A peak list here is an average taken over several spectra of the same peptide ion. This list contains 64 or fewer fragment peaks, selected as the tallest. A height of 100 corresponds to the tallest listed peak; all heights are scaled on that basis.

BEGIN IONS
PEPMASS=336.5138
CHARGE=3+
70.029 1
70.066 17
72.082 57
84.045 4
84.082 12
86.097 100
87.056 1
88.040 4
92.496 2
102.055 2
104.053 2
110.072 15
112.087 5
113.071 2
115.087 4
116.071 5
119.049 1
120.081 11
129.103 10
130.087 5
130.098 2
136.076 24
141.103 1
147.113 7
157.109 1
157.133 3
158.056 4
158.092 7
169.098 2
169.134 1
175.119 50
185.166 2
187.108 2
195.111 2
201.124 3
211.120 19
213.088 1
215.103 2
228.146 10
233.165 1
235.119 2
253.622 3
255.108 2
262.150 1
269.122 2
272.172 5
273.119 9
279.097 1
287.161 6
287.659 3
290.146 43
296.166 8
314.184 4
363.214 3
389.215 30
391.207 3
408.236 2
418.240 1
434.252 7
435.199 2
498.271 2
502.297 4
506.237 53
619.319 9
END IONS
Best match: ARYDLVDR, probability 99%
Elemental formula: C43H70N14O14
Intensity explained: 73%
Bond coverage: 6 of 7
Source protein: DNA replication terminus site-binding protein (tus, P16525)
Protein's organism: Escherichia coli
Stretches of unproven order: A1-R2
Labelled peaks: Imm-V 72.08, Imm-L/I 86.10, Imm-D 88.04, Imm-R-NH3 112.09, Imm-Y 136.08, y(1)-H2O 157.11, y(1)-NH3 158.09, y(1) 175.12, VD-CO internal 187.11, y(3)++ 195.11, b(2)-NH3 211.12, VD internal 215.10, b(2) 228.15, b(4)++ 253.62, y(2)-NH3 273.12, YD internal 279.10, y(2) 290.15, a(3) 363.21, y(3) 389.22, b(3) 391.21, RYD internal 435.20, y(4) 502.30, b(4) 506.24, b(5) 619.32

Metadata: Sample species: Escherichia coli. Dissociation method: HCD.